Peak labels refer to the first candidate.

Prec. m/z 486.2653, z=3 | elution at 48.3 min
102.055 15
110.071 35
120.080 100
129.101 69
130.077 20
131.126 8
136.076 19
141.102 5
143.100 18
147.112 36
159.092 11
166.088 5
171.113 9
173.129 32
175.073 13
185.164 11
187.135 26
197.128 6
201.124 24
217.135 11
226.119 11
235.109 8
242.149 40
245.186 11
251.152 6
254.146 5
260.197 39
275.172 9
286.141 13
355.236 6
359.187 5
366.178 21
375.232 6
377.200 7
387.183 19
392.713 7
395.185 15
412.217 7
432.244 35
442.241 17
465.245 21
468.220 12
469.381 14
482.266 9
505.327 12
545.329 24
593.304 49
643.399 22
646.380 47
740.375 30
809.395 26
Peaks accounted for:
ion	m/z
y1 +K	147.112
y2 +L	260.197
y4 +GD	432.244
y5 +L	545.329
y6 +T	646.380
b3 +DLH	366.178
b4 +V	465.245
b5 +Q	593.304
b6 +F	740.375
y1-18	129.101
a2	201.124
int. LG	171.113
int. LH	251.152
int. LGD	286.141
imm. H	110.071
imm. F	120.080
Sequences that fit: {"DLHVQFATLGDLK": 0.99}
Intensity explained: 54% | Bond coverage: 9 of 12 | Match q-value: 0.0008 | Measured neutral mass: 1455.774 Da | Residues whose order the peaks leave open: D1-H3, G10-D11

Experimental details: The sample was digested using trypsin.